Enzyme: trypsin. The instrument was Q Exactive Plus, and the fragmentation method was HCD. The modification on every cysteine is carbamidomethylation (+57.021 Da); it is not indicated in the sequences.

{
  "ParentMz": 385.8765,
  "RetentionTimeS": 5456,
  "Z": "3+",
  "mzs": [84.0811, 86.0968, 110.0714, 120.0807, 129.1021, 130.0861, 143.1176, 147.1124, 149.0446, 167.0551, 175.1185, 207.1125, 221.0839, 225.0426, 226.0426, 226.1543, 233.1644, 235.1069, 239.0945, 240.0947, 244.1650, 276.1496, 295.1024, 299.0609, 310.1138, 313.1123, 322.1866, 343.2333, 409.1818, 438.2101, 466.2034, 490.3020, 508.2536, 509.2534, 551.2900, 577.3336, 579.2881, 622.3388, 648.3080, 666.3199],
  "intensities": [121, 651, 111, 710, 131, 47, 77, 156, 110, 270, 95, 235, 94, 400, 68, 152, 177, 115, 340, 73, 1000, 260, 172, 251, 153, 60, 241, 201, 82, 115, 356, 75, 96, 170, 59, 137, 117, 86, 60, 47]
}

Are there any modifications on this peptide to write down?
Yes, this peptide carries deamidation on N1.

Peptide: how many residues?
It has 11 residues.

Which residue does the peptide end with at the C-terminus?
It is lysine (K).

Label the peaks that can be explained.
147.1124	y1 +K
244.1650	y2 +P
343.2333	y3 +V
490.3020	y4 +F
577.3336	y5 +S
310.1138	b3 +N[+0.9840]GH
409.1818	b4 +V
466.2034	b5 +G
579.2881	b6 +I
666.3199	b7 +S
129.1021	y1-H2O
130.0861	y1-NH3
226.1543	y2-H2O
648.3080	b7-H2O
438.2101	a5
551.2900	a6
207.1125	int SF-CO
235.1069	int SF
84.0811	Imm-K-NH3
86.0968	Imm-L/I
110.0714	Imm-H
120.0807	Imm-F

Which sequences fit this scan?
N[+0.9840]GHVGISFVPK [98%]